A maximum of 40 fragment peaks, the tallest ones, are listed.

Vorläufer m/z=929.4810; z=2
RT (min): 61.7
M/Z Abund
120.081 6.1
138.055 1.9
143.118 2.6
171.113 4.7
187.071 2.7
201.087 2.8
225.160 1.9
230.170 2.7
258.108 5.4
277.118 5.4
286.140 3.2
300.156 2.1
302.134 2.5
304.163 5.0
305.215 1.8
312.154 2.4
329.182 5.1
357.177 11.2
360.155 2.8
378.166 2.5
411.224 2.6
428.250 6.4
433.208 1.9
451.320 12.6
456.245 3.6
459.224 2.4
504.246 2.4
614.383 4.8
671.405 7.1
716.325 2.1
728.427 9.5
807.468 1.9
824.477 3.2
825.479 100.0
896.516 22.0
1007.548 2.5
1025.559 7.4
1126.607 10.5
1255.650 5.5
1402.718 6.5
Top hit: VAEGVFETEAPGGYK(+304.21)
Estimated probability: 99%
Could also be: nothing close
Modifications: a TMTpro tag on K15
Elemental formula: C78[13C]7H129N17[15N]2O27
Calculated monoisotopic mass: 1856.9481 Da
Precursor mass error: -0.3 ppm
Explained intensity: 90%
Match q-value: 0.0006
Precursor neutral mass: 1856.947 Da
Stretches of unproven order: V1-A2
Fragment matches: 825.479 y5; 896.516 y6; 451.320 y1; 357.177 b4; 1126.607 y8; 728.427 y4; 1025.559 y7; 671.405 y3; 1402.718 y10; 428.250 a5; 120.081 imm. F; 1255.650 y9; 277.118 internal-FE; 258.108 internal-AEG; 329.182 a4; 614.383 y2; 171.113 b2; 456.245 b5; 286.140 internal-EGV; 360.155 internal-FET-H2O; 201.087 internal-AE; 187.071 internal-EG; 143.118 a2; 302.134 internal-TEA; 378.166 internal-FET; 1007.548 y7-H2O; 300.156 b3; 433.208 internal-EGVF; 305.215 cleaved tag

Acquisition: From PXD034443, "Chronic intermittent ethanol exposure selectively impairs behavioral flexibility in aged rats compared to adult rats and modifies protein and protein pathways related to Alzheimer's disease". The sample is from Rattus norvegicus. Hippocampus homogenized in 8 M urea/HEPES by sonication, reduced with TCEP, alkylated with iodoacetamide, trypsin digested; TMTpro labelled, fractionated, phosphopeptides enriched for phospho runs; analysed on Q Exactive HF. Conditions of this sample: material: hippocampus; time: young adult (8 weeks old at start); tmt mix: ethanol gavage and water gavage rats; fraction: 12. Enzyme: trypsin. Instrument = Q Exactive HF.